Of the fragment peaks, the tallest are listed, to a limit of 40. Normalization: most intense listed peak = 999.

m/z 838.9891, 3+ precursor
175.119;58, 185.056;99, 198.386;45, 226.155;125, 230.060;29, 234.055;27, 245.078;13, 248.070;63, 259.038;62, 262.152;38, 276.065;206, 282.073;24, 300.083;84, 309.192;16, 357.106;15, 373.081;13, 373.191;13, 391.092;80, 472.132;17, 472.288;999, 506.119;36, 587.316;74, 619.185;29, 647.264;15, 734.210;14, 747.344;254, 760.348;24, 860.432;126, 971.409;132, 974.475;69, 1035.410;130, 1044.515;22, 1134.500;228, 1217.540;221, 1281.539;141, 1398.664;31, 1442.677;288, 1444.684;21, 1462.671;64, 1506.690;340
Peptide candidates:
1. DC[+57.0215]DDGSDEDPKM[+15.9949]C[+57.0215]NIC[+57.0215]DPLSR | 99%
Modified residues: carbamidomethylation on C2, oxidation on M12, carbamidomethylation on C13 and carbamidomethylation on C16 | Formula: C95H151N29O43S4 | Monoisotopic mass: 2513.9403 Da | Precursor error: +2.0 ppm | Intensity explained: 73% | Bonds covered: 13 of 20 | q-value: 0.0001
Identified fragments: y1 175.119 | y2 262.152 | y4 472.288 | y5 587.316 | y6 747.344 | y7 860.432 | y8 974.475 | y9 1134.500 | y10 1281.539 | y12 1506.690 | b2 276.065 | b3 391.092 | b4 506.119 | y10-CH4SO 1217.540 | b3-H2O 373.081 | a2 248.070 | internal PK 226.155 | internal DE 245.078 | internal PKM[+15.9949] 373.191 | internal PKM[+15.9949]C[+57.0215]N 647.264 | internal PKM[+15.9949]C[+57.0215]NI 760.348

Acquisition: Species: Schistosoma mansoni. The sample: material: esophageal fragment; time: adult, 45 days after mouse infection. Protease: trypsin.